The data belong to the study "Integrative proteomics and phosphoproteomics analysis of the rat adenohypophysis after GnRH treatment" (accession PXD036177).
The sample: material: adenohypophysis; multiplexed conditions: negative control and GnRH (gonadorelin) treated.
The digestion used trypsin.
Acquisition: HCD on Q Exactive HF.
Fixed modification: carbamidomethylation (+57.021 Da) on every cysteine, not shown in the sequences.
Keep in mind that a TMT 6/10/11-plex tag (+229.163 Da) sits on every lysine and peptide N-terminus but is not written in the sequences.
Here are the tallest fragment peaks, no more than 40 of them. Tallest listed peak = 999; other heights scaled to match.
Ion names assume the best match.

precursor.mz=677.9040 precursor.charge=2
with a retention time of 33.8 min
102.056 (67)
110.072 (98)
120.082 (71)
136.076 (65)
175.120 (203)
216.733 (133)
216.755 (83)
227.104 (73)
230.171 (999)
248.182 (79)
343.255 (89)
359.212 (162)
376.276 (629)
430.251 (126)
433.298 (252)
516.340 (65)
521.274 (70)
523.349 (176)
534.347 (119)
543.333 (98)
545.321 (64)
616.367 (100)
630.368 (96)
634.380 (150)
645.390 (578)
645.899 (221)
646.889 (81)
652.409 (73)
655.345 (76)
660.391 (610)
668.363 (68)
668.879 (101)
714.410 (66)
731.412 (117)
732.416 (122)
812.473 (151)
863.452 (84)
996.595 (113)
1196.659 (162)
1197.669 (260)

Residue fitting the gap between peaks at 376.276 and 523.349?
The residue matching the gap of 147.073 is phenylalanine (F), residue mass 147.068.

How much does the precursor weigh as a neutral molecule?
1353.793 Da, from (m/z − 1.00728) × 2.

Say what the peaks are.
  230.171 cleaved tag
  376.276 y1
  523.349 y2
  359.212 b1
  812.473 y5
  430.251 b2
  731.412 b5
  996.595 y7
  543.333 b3
  630.368 b4
  120.082 immonium F
  102.056 immonium E

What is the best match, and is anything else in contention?
EALSTTFK (prob. 99%)

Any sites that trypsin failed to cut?
None present.